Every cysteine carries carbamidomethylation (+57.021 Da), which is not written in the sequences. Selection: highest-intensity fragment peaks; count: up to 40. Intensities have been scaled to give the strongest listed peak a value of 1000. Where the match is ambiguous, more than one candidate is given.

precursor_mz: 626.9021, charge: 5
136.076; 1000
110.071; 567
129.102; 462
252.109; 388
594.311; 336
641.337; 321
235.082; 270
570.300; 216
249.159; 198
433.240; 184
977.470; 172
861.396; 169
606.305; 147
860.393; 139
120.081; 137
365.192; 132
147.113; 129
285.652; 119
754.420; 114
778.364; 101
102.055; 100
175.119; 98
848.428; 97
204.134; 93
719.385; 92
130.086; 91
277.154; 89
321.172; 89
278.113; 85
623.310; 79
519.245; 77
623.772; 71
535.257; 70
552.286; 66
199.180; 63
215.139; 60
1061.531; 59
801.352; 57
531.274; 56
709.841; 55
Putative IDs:
1. HLGSYECKLCLTLHNNEGSYLAHTQGK | 0.90
Modifications: only the fixed ones
Elemental formula: C134H208N40O43S2
Calculated mass: 3129.4760 Da
Explained intensity: 70%
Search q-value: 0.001
Source protein: Splicing factor 3A subunit 2 (SF3A2, Q15428)
Position in protein: 50-76
Taxon: Homo sapiens
Observed mass: 3129.474 Da
Cleavage: one end was not made by the enzyme
Interpreted peaks:
136.076; 1000 (imm(Y))
110.071; 567 (imm(H))
129.102; 462 (y1-H2O)
252.109; 388 (int(HN))
594.311; 336 (?)
641.337; 321 (y6)
235.082; 270 (?)
570.300; 216 (y5)
249.159; 198 (int(YL-CO))
433.240; 184 (y4)
977.470; 172 (?)
861.396; 169 (?)
606.305; 147 (?)
860.393; 139 (?)
120.081; 137 (?)
365.192; 132 (int(LHN))
147.113; 129 (y1)
285.652; 119 (y5++)
754.420; 114 (y7)
778.364; 101 (y14++)
102.055; 100 (imm(E))
175.119; 98 (?)
848.428; 97 (?)
204.134; 93 (y2)
719.385; 92 (?)
130.086; 91 (y1-NH3)
277.154; 89 (int(YL))
321.172; 89 (y6++)
278.113; 85 (?)
623.310; 79 (?)
519.245; 77 (y14+++)
623.772; 71 (?)
535.257; 70 (?)
552.286; 66 (y5-H2O)
199.180; 63 (?)
215.139; 60 (int(LT))
1061.531; 59 (y10)
801.352; 57 (?)
531.274; 56 (y10++)
709.841; 55 (y13++)

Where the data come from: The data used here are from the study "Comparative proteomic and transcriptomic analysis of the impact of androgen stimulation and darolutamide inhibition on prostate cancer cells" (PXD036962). The sample analysed here came from Homo sapiens. Sample conditions: strain: VCaP; material: prostate cancer cell line. Proteins were cut into peptides with trypsin. MS instrument: Q Exactive Plus | fragmentation: HCD.